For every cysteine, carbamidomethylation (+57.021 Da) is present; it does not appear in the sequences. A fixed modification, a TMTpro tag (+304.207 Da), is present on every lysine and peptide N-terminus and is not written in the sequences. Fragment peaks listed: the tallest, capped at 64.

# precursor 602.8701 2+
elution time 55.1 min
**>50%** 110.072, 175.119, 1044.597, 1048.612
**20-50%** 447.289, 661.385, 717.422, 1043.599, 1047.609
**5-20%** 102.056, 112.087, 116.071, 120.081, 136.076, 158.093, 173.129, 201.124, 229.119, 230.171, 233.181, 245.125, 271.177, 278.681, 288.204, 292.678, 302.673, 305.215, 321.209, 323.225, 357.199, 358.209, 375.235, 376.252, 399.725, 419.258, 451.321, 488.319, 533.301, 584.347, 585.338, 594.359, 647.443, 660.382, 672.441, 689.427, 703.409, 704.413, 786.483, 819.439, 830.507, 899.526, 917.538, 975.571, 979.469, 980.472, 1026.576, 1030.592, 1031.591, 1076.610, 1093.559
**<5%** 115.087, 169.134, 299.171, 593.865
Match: NNAIISLR, probability 0.99
Modifications: only the fixed ones | Calculated monoisotopic mass: 1203.7260 Da | Protein's organism: Homo sapiens | Observed mass: 1203.726 Da | Residues the ladder does not order: A3-I4
Labelled peaks: 175.119 (y1), 717.422 (b4), 533.301 (b2), 158.093 (y1-NH3), 305.215 (whole tag), 830.507 (b5), 358.209 (y3-NH3), 672.441 (y6), 375.235 (y3), 917.538 (b6), 112.087 (immonium R-NH3), 488.319 (y4), 419.258 (b1), 271.177 (y2-NH3), 288.204 (y2), 786.483 (y7), 899.526 (b6-H2O), 594.359 (p-NH3++), 689.427 (a4), 593.865 (p-H2O++), 299.171 (internal-NAI)

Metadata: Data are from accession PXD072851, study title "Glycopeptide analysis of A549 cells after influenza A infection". The sample: organism: Homo sapiens; influenza A virus; strain: A549; material: cells; fraction: F13. The peptides come from proteins digested with trypsin. Acquired with HCD fragmentation.